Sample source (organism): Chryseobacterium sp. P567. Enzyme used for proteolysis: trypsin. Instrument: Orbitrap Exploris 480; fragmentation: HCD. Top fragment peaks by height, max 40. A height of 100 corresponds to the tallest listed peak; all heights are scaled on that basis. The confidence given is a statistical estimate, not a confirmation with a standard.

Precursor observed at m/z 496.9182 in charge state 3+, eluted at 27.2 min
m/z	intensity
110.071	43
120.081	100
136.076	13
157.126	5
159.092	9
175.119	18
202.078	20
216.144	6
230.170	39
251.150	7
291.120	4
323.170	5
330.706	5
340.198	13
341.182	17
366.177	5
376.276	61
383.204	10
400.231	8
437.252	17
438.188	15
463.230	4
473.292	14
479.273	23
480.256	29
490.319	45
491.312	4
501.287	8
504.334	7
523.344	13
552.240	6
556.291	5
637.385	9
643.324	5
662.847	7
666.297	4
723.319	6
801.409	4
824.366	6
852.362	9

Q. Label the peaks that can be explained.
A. 376.28 is y1; 490.32 is y2; 637.39 is y3; 438.19 is b3; 666.30 is b5; 723.32 is b6; 852.36 is b7; 473.29 is y2-NH3; 824.37 is a7; 251.15 is internal HL; 366.18 is internal HLD; 110.07 is immonium H; 120.08 is immonium F; 159.09 is immonium W; 230.17 is intact tag

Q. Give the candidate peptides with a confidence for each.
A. NWHLDGEFNK(tmt)
Assignment confidence: confident

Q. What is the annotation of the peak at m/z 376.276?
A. m/z 376.276 is labelled y1, which refers to the last residue (K), charge 1+.

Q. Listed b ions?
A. b3, b5, b6 and b7.

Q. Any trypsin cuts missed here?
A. None present.